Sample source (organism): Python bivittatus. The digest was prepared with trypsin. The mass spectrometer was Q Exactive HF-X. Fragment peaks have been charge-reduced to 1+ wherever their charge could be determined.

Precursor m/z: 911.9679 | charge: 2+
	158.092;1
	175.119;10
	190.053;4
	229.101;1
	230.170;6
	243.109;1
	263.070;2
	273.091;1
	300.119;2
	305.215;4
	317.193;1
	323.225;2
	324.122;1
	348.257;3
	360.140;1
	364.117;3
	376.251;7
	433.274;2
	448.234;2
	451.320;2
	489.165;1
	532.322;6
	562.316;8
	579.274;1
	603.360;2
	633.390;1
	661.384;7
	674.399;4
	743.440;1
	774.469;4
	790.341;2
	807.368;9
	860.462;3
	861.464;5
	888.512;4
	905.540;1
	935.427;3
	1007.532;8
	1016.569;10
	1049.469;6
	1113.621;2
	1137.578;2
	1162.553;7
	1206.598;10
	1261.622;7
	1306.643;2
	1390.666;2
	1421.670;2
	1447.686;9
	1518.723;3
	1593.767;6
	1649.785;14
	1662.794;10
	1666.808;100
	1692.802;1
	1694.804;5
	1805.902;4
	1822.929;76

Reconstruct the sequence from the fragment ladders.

The precursor ion (m/z 911.9679, charge 2+) has a neutral mass of 1821.921 Da.

Reading from the C-terminal end, the y series starts at water plus a proton (19.018):
y1 175.119: +156.101 = R
y3 317.193: +142.074 = possibly A + A
y4 448.234: +131.041 = M
y5 579.274: +131.040 = M
y7 807.368: +228.094 = a mass that would fit D + L/I, or E + V, or M + P, or N + N
y8 935.427: +128.059 = Q
y9 1049.469: +114.042 = N
y10 1162.553: +113.084 = L/I
y11 1261.622: +99.069 = V
y12 1390.666: +129.044 = E
y13 1447.686: +57.020 = G
Gap from the last y ion to MH+: 375.24 = A with the terminal +304.21

b series | from N-terminus | start H+ (1.007):
b1 376.251: +375.244 = A with the terminal +304.21
b2 433.274: +57.023 = G
b3 562.316: +129.042 = E
b4 661.384: +99.068 = V
b5 774.469: +113.085 = L/I
b6 888.512: +114.043 = N
b7 1016.569: +128.057 = Q
b8 1113.621: +97.052 = P

Between the cleavages of b 1113.621 and y 579.274, by the precursor mass: 131.04 = M

What the steps support is (tmtpro)-AGEVLNQPMMM(142.074 Da)R; they leave the rest open. Leu and Ile weigh the same, so both are written L.

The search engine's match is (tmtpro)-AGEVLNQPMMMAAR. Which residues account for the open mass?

AA weighs 142.074, for the gap of 142.074.
The whole peptide comes to 1821.922 Da, against 1821.921 measured.

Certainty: very strong
Ions assigned: {"158.092": "y1-NH3", "175.119": "y1", "305.215": "tag ion", "317.193": "y3", "348.257": "a1", "360.140": "int(PMM)", "376.251": "b1", "433.274": "b2", "448.234": "y4", "562.316": "b3", "579.274": "y5", "633.390": "a4", "661.384": "b4", "774.469": "b5", "790.341": "y7-NH3", "807.368": "y7", "888.512": "b6", "935.427": "y8", "1016.569": "b7", "1049.469": "y9", "1113.621": "b8", "1162.553": "y10", "1261.622": "y11", "1390.666": "y12", "1447.686": "y13", "1822.929": "precursor"}